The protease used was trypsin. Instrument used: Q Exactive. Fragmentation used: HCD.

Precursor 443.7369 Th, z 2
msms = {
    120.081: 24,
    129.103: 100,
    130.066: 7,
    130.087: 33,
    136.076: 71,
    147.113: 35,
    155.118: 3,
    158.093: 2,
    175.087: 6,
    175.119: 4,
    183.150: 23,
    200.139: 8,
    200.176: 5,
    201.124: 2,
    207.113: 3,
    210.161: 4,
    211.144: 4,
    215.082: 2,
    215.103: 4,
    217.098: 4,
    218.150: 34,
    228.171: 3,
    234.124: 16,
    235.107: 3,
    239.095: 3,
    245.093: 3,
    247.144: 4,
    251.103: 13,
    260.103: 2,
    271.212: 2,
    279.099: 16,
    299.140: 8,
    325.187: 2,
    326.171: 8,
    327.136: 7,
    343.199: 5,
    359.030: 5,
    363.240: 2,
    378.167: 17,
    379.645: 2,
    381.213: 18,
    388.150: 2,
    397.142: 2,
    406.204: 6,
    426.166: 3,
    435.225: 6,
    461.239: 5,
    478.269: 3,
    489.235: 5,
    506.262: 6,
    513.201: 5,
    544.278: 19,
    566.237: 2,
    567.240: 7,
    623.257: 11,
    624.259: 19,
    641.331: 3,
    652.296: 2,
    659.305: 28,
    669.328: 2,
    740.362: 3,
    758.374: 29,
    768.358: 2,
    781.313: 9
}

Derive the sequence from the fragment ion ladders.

Converting the precursor at m/z 443.7369 (2+) to neutral mass gives 885.459 Da.

y ladder, read from the C-terminal end, beginning with water plus a proton (19.018):
y1 147.113: +128.095 = K
y2 218.150: +71.037 = A
y3 381.213: +163.063 = Y
y4 544.278: +163.065 = Y
y5 659.305: +115.027 = D
y6 758.374: +99.069 = V
Last y ion to MH+: 128.09 = K

b series, N-terminal residue first, counted from a proton (1.007):
b2 228.171: +227.164 = possibly K + V (order not shown)
b3 343.199: +115.028 = D
b4 506.262: +163.063 = Y
b5 669.328: +163.066 = Y
b6 740.362: +71.034 = A
The whole peptide (MH+ - H2O) lies 128.09 above the last b ion, matching K

For the matched peptide, KVDYYAK, the calculated mass is 885.460 Da.

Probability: 0.99
Fragment assignments: y1 at 147.113 | y2 at 218.150 | y3 at 381.213 | y4 at 544.278 | y5 at 659.305 | y6 at 758.374 | b2 at 228.171 | b3 at 343.199 | b4 at 506.262 | b5 at 669.328 | b6 at 740.362 | y1-18 at 129.103 | y1-17 at 130.087 | y2-18 at 200.139 | y2-17 at 201.124 | b2-18 at 210.161 | b2-17 at 211.144 | b3-18 at 325.187 | b3-17 at 326.171 | b4-17 at 489.235 | b5-17 at 652.296 | a2 at 200.176 | a4 at 478.269 | a5 at 641.331 | parent-17^2 at 435.225 | int(YA-28) at 207.113 | int(VD) at 215.103 | int(YA) at 235.107 | int(DY-28) at 251.103 | int(DY) at 279.099 | int(YY-28) at 299.140 | int(YY) at 327.136 | int(VDY) at 378.167 | int(DYYA) at 513.201 | imm(Y) at 136.076